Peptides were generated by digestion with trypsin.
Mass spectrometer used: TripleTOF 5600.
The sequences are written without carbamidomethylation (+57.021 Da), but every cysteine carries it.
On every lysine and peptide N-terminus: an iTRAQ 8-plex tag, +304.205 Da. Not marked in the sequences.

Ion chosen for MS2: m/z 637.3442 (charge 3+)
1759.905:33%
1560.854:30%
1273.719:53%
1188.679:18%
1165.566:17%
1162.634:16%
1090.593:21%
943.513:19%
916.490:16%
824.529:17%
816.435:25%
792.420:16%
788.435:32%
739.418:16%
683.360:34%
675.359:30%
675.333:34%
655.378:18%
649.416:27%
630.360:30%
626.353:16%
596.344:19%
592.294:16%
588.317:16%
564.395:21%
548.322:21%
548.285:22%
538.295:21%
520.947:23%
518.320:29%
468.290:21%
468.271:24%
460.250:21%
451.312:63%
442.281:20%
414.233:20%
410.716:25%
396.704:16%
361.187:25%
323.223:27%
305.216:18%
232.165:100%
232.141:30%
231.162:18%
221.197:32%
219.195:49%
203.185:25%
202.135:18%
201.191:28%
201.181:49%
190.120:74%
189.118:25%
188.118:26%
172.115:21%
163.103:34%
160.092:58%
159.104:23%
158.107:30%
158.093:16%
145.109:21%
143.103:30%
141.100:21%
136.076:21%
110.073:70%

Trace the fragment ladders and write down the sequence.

From precursor m/z 637.3442 and charge 3+, the neutral mass comes to 1909.011 Da.

In the y series, reading runs from the C-terminus and begins at water plus a proton (19.018):
y1 451.312: +432.294 = K(+304.21)
y2 564.395: +113.083 = L/I
y? 943.513: +379.118 = an unassigned stretch
y? 1090.593: +147.080 = F
From the last y ion to the intact peptide (MH+): 819.43 = an unassigned stretch

From a start of one proton (1.007), the b ions read from the N-terminal end:
b1 468.271: +467.264 = Y with the terminal +304.21
b2 596.344: +128.073 = Q
b3 683.360: +87.016 = S

Between the cleavages of b 683.360 and y 1090.593, by the precursor mass: 137.07 = H

Sequence with mass gaps: YQSHF<379.118>LK. I and L are not distinguished.

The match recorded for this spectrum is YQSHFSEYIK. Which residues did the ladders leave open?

SEY weighs 379.138, for the gap of 379.118.
Peptide mass: 1909.020 Da (calculated).

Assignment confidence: secure
Assigned peaks:
- y1 +K, 451.31
- y2 +I, 564.40
- y5 +SEY, 943.51
- y6 +F, 1090.59
- b1 +Y, 468.27
- b2 +Q, 596.34
- b3 +S, 683.36
- b4++ +H, 410.72
- b7++ +FSE, 592.29
- b7-H2O, 1165.57
- a3, 655.38
- immonium H, 110.07
- immonium Y, 136.08